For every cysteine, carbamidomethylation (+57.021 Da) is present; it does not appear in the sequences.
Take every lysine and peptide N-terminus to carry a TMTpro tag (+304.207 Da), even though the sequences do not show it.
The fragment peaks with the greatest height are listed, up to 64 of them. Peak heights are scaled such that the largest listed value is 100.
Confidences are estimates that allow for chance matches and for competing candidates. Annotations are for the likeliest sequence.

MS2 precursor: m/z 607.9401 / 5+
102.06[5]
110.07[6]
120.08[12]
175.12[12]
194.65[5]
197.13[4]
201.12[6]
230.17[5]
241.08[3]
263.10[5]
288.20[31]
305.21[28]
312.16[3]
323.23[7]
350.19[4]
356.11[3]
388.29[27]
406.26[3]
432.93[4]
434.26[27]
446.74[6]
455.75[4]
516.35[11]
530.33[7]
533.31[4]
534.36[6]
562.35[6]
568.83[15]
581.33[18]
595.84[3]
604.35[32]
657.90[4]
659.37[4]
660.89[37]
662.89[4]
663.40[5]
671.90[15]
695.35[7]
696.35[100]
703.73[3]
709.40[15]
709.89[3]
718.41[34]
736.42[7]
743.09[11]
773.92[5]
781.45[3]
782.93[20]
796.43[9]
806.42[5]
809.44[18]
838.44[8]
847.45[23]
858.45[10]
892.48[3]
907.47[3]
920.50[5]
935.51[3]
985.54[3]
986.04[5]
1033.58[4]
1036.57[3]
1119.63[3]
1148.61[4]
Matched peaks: 102.06: imm. E, 110.07: imm. H, 120.08: imm. F, 175.12: y(1), 263.10: FD internal, 288.20: y(2), 305.21: intact tag, 406.26: a(1), 434.26: b(1), 516.35: TK-18 internal, 530.33: y(4), 533.31: y(8)^2, 534.36: TK internal, 562.35: KE internal, 568.83: y(9)^2, 581.33: b(2), 595.84: y(10)-17^2, 604.35: y(10)^2, 659.37: y(5), 660.89: y(11)^2, 662.89: b(6)-18^2, 663.40: TKE internal, 671.90: b(6)^2, 696.35: b(3), 709.40: y(15)^3, 709.89: y(12)-17^2, 718.41: y(12)^2, 736.42: b(7)^2, 743.09: y(16)^3, 773.92: y(13)-18^2, 781.45: a(4), 782.93: y(13)^2, 796.43: y(6), 806.42: KEED internal, 809.44: b(4), 838.44: y(14)-18^2, 847.45: y(14)^2, 858.45: b(9)^2, 935.51: y(7)-17, 986.04: b(12)^2, 1033.58: b(13)-18^2, 1119.63: y(9)-17
Possible identities:
#1 EFDLTKEEDLAALRHEIELR: very strong, 99%
Bonds covered: 17 of 19 | Measured neutral mass: 3034.664 Da

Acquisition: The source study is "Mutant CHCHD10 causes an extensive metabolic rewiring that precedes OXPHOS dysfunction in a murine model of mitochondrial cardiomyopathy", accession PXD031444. Sample organism: Mus musculus. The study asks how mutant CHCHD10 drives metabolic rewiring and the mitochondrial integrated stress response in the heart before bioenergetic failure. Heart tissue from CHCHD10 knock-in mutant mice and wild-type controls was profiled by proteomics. Conditions of this sample: material: heart. The enzyme used for digestion was trypsin. Mass spectrometer Orbitrap Fusion Lumos, fragmentation HCD.